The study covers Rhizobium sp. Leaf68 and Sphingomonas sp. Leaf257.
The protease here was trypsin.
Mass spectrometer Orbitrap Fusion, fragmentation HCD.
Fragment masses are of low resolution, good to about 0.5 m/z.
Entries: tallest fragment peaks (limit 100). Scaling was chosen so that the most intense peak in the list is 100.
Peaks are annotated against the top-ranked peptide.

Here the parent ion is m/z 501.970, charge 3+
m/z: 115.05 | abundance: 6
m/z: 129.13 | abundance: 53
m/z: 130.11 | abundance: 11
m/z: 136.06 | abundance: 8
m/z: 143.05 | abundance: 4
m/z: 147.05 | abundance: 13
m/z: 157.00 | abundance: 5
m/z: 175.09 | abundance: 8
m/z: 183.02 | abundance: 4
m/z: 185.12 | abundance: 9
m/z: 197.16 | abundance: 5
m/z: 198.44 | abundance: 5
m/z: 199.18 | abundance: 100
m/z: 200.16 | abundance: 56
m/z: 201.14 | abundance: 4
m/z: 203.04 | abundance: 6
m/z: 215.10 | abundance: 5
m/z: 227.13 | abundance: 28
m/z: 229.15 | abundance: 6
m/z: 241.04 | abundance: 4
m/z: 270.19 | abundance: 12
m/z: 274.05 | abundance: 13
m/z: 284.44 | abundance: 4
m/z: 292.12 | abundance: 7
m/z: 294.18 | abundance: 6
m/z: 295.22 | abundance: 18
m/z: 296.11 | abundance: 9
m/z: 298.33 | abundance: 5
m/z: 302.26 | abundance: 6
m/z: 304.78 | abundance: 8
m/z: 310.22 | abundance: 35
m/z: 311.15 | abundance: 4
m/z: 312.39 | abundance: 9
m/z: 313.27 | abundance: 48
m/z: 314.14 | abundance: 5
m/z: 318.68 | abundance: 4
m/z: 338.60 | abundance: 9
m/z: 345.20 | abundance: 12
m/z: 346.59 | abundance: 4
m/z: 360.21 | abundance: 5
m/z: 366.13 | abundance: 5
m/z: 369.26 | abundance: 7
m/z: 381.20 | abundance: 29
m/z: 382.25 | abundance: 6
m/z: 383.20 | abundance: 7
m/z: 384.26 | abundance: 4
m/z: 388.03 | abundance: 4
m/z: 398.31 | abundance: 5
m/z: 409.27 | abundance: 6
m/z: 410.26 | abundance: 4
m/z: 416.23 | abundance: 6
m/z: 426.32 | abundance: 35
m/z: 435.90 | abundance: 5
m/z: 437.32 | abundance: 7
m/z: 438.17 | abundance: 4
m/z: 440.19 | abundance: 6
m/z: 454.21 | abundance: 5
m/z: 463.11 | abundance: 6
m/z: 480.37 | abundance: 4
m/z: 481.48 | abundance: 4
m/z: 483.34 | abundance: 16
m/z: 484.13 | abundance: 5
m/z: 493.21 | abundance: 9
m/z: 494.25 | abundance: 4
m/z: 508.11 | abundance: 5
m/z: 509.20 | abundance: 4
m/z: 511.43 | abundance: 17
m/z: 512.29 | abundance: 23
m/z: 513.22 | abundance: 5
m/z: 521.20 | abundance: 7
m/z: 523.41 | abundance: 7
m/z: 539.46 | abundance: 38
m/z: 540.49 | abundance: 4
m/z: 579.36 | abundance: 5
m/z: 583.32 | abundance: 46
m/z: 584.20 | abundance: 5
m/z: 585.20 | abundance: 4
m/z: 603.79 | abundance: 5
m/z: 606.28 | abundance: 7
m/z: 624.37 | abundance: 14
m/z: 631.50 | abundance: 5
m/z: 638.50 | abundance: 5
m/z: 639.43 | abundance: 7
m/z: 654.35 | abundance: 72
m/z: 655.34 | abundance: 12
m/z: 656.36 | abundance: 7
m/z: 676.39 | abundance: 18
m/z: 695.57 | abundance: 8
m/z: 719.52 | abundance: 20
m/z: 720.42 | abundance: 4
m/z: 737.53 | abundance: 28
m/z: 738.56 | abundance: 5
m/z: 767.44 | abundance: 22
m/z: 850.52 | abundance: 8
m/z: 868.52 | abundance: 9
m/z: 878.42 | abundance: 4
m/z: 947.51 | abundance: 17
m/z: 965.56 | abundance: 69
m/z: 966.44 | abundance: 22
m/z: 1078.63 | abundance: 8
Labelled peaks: 147.05 = y1+, 310.22 = y2+, 381.20 = y3+, 512.29 = y4+, 583.32 = y5+, 654.35 = y6+, 767.44 = y7+, 868.52 = y8+, 965.56 = y9+, 483.34 = y9++, 1078.63 = y10+, 639.43 = y12++, 227.13 = b2+, 298.33 = b3+, 426.32 = b4+, 539.46 = b5+, 737.53 = b7+, 369.26 = b7++, 129.13 = y1-H2O+, 947.51 = y9-H2O+, 409.27 = b4-NH3+, 719.52 = b7-H2O+, 199.18 = a2+, 511.43 = a5+, 270.19 = b5++ or a3+, 136.06 = imm Y, 382.25 = y3+ isotope, 513.22 = y4+ isotope, 540.49 = b5+ isotope, 584.20 = y5+ isotope, 655.34 = y6+ isotope, 720.42 = b7-H2O+ isotope, 738.56 = b7+ isotope, 966.44 = y9+ isotope
Candidates, best first:
#1 LIAKIPTIAAMAYK | 99%
Modified residues: none | Elemental formula: C71H122N16O17S | Monoisotopic mass: 1502.8895 Da | Matched intensity: 60% | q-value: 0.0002 | Stretches of unproven order: none